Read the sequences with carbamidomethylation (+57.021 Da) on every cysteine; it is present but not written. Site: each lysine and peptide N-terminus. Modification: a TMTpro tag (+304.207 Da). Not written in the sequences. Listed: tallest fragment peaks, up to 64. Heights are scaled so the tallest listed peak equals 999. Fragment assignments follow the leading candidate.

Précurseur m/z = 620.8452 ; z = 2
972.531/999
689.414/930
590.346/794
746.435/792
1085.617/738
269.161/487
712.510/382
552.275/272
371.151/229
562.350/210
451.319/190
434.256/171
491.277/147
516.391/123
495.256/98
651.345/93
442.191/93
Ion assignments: y2+ = 269.16 | b1+ = 434.26 | b2+ = 491.28 | y4+ = 495.26 | y5+ = 552.28 | a3+ = 562.35 | b3+ = 590.35 | y6+ = 651.35 | b4+ = 689.41 | b5+ = 746.44 | b7+ = 972.53 | b8+ = 1085.62
Call: EGVVGPELH (prob. 99%)
Modifications: only the fixed ones; Formula: C49[13C]7H90N12[15N]2O17; Monoisotopic mass: 1239.6784 Da; Mass error: -2.0 ppm; Matched intensity: 85%; Bond coverage: 7 of 8; Protein match: Plectin (PLEC, Q15149); Position in protein: 2893-2901; Neutral mass: 1239.676 Da; Peptide ends: one end was not made by the enzyme; Order not fixed by the main ion series: P6-E7

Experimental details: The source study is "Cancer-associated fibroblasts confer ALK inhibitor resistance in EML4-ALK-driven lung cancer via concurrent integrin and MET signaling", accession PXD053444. Species of origin: Homo sapiens. The sample: run type: fraction series; extract: whole proteome (no phospho-enrichment); tmt channels: vehicle (DMSO) or ALK inhibitor (AL1), monoculture or coculture with fibroblasts, 4 replicates each; fraction: 04. Digestion of the proteins employed trypsin. Run on Q Exactive.